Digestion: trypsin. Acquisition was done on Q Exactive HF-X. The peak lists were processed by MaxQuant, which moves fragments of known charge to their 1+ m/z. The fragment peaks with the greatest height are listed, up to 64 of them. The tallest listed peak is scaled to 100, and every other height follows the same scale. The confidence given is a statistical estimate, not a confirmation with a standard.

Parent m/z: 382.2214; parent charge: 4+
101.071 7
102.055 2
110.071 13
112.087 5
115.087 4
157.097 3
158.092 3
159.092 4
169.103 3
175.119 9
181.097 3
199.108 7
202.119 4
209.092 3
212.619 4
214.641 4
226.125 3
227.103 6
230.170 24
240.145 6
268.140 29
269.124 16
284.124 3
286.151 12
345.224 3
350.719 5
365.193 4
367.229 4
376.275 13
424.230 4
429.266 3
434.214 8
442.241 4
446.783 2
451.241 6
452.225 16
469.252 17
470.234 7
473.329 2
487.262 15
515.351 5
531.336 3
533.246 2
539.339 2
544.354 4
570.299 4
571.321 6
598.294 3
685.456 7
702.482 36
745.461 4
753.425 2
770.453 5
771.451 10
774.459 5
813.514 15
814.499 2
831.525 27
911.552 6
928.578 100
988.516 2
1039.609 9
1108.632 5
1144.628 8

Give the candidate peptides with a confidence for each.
{"ERPSQPEGLRK[+229.1629]": "99%"}

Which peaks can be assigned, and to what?
376.275,y1
702.482,y4
831.525,y5
928.578,y6
286.151,b2
470.234,b4
598.294,b5
515.351,y2-NH3
685.456,y4-NH3
813.514,y5-H2O
814.499,y5-NH3
911.552,y6-NH3
1039.609,y7-NH3
268.140,b2-H2O
269.124,b2-NH3
365.193,b3-H2O
452.225,b4-H2O
102.055,a1
442.241,a4
570.299,a5
199.108,int. PE-CO
209.092,int. PE-H2O
227.103,int. PE
284.124,int. PEG
469.252,int. RPSQ
101.071,imm(Q)
112.087,imm(R-NH3)
230.170,intact tag

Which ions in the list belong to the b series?
b2, b4 and b5.

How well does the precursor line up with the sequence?
Computed m/z 382.2217, giving -0.7 ppm error.